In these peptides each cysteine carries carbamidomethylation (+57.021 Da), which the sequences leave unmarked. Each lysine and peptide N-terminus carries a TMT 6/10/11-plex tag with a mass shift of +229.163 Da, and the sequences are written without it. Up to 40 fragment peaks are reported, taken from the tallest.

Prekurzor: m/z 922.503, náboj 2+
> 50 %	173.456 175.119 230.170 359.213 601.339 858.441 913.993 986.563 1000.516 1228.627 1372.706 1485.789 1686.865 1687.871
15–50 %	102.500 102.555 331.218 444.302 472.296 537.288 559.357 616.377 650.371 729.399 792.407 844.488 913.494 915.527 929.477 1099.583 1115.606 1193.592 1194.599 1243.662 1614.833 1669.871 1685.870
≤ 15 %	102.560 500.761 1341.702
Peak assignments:
| m/z | ion |
|---|---|
| 175.119 | y1 |
| 230.170 | tag ion |
| 331.218 | a1 |
| 359.213 | b1 |
| 444.302 | a2 |
| 472.296 | b2 |
| 601.339 | b3 |
| 616.377 | y5 |
| 729.399 | b4 |
| 844.488 | y7 |
| 858.441 | b5 |
| 913.494 | precursor-H2O(2+) |
| 913.993 | precursor-NH3(2+) |
| 915.527 | y8 |
| 929.477 | b6 |
| 986.563 | y9 |
| 1000.516 | b7 |
| 1099.583 | b8 |
| 1115.606 | y10 |
| 1228.627 | b9 |
| 1243.662 | y11 |
| 1341.702 | b10 |
| 1372.706 | y12 |
| 1485.789 | y13 |
| 1669.871 | b13 |
Candidate peptides:
- EIEQEAAVELSQLR	0.99
Intensity explained: 71%
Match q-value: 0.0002
Taxon: Homo sapiens
Precursor neutral mass: 1842.991 Da
Likely co-fragmented peptide: GYSIPFMGSDVSVVR, charge 2, m/z 921.98; its peaks: b3 537.288, y5 559.357, b4 650.371, y11 1193.592

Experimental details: This one is from Homo sapiens. The sample: material: sperm from semen; clinical group: normal. Protein cleavage by trypsin. The measurements used Orbitrap Fusion as the mass spectrometer and HCD for fragmentation.